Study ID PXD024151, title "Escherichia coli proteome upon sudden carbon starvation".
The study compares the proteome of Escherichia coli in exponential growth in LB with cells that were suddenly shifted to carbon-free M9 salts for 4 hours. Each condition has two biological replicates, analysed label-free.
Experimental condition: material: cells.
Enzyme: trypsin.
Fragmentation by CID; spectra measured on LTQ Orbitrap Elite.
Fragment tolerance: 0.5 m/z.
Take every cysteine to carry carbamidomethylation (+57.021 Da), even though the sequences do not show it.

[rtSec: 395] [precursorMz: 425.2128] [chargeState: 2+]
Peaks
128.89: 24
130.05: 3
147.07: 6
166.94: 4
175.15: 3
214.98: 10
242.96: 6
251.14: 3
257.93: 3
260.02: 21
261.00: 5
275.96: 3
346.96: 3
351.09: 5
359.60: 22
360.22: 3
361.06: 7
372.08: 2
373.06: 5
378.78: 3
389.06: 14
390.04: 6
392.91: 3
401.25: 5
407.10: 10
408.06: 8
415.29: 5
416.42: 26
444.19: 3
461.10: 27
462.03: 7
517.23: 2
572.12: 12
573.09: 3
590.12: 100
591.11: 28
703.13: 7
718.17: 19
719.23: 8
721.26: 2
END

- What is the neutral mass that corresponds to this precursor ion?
  (m/z − 1.00728) × 2 = 848.411 Da.

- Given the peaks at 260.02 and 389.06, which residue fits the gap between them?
  gap=129.04; residue=glutamate (E); residue mass=129.04

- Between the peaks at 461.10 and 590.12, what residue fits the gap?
  A difference of 129.02 is observed; it matches glutamate (E), residue mass 129.04.

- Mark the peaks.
  128.89 -> y1-H2O, 147.07 -> y1, 242.96 -> b2-NH3, 257.93 -> y2-H2O, 260.02 -> b2, 275.96 -> y2, 359.60 -> y6²⁺, 361.06 -> a3, 372.08 -> b3-NH3, 389.06 -> b3, 416.42 -> precursor-H2O²⁺, 444.19 -> y4-NH3, 461.10 -> y4, 462.03 -> y4 M+1, 572.12 -> y5-H2O, 590.12 -> y5, 591.11 -> y5 M+1, 703.13 -> b6, 718.17 -> y6, 719.23 -> y6 M+1

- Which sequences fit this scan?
  1. MKEGQEK 99%

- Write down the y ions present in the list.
  y1, y2, y4, y5 and y6.

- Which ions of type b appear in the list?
  b2, b3 and b6.